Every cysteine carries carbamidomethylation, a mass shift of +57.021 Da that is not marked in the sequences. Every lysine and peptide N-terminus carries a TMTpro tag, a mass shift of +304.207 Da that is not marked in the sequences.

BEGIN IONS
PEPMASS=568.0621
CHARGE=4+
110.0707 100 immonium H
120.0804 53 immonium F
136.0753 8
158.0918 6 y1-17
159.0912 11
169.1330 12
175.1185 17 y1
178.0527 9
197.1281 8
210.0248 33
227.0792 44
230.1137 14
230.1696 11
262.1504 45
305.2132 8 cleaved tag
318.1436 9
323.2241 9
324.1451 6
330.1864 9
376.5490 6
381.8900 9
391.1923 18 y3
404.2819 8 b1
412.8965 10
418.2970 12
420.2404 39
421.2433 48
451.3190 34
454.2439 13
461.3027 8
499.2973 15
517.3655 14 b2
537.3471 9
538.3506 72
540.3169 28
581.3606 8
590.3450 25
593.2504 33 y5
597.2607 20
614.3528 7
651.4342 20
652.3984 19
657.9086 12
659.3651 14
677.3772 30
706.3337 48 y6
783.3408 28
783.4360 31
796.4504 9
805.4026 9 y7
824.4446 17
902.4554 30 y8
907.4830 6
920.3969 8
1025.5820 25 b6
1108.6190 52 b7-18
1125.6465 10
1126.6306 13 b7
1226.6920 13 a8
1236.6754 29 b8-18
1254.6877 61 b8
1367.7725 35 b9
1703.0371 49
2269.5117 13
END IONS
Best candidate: VLHSFHTQLPVLSDSER [almost certain, 99%]
Elemental formula: C95[13C]7H162N26[15N]2O30; Bonds covered: 11 of 16; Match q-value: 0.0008; Organism: Rattus norvegicus; Measured neutral mass: 2268.219 Da

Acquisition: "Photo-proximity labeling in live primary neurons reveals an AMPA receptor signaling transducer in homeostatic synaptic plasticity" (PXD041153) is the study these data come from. The sample material stems from Rattus norvegicus. Sample details: material: primary neurons. Protease: trypsin. For these measurements the instrument was Orbitrap Exploris 480. Peaks come from MaxQuant's processed lists, in which most multiply charged fragments are given as 1+.